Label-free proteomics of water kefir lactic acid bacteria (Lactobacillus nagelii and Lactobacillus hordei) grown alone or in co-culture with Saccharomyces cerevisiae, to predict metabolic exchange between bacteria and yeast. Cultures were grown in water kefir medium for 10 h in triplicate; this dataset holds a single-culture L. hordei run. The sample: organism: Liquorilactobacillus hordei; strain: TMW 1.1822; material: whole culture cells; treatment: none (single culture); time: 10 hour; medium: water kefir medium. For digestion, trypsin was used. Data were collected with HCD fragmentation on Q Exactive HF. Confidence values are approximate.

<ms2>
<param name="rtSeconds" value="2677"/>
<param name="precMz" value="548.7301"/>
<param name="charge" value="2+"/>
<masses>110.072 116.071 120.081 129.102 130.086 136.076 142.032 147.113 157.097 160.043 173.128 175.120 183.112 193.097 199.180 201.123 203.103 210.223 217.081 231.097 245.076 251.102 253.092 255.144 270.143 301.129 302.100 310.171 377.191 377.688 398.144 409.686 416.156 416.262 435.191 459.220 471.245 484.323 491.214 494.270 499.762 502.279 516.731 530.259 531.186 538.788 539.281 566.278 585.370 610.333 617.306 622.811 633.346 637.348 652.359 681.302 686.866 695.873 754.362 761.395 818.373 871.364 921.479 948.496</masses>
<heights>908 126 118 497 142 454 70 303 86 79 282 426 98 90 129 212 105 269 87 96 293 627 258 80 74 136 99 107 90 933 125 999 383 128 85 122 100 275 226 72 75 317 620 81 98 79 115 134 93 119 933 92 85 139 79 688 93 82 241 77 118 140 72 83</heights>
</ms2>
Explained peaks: 110.072 (imm. H), 136.076 (imm. Y), 175.120 (y1), 251.102 (a2), 377.688 (y6-CH4SO^2), 398.144 (b3-H2O), 409.686 (y6^2), 416.156 (b3), 459.220 (y7-CH4SO^2), 491.214 (y7^2), 502.279 (y4-CH4SO), 516.731 (precursor-CH4SO^2), 531.186 (b4), 566.278 (y4), 617.306 (y5-CH4SO), 681.302 (y5), 754.362 (y6-CH4SO), 818.373 (y6)
Candidates:
- DYHDMIM[Oxidation]R: uncertain
- DYHDM[Oxidation]IMR: uncertain
These differ only in where the modification sits.
Species: Liquorilactobacillus hordei
Observed mass: 1095.446 Da